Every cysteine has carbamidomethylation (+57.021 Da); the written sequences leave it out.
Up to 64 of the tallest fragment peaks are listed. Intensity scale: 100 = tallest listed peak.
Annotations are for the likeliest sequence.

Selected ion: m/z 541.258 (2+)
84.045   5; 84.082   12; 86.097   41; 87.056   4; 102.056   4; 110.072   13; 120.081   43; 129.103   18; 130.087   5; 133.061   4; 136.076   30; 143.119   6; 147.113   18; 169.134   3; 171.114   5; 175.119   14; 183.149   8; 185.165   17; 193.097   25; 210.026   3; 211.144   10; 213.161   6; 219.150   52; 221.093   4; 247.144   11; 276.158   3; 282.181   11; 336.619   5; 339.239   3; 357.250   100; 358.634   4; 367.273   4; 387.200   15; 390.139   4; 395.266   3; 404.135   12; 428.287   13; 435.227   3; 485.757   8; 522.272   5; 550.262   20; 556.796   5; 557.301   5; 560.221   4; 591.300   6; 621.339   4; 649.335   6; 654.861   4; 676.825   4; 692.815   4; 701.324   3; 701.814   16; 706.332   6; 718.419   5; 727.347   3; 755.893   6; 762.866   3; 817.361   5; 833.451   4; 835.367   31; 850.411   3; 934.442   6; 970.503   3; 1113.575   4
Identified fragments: 219.150 a2, 120.081 Imm-F, 86.097 Imm-L/I, 835.367 y7, 129.103 y1-H2O, 147.113 y1, 84.082 Imm-K-NH3, 247.144 b2, 591.300 y5, 706.332 y6, 934.442 y8, 817.361 y7-H2O, 130.087 y1-NH3, 84.045 Imm-E-H2O, 102.056 Imm-E, 276.158 y2
Proposed sequence: FVEDSDIEK - firm
Mods: none | Bonds covered: 6 of 8 | Protein match: ARF guanine-nucleotide exchange factor 2 (GEA2, P39993) | Protein's organism: Saccharomyces cerevisiae | Measured neutral mass: 1080.501 Da

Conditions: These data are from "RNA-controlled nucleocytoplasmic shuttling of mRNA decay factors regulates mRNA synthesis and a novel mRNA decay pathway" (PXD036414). Taxon: Saccharomyces cerevisiae. Protease for the digest: trypsin. These are HCD spectra acquired on Q Exactive.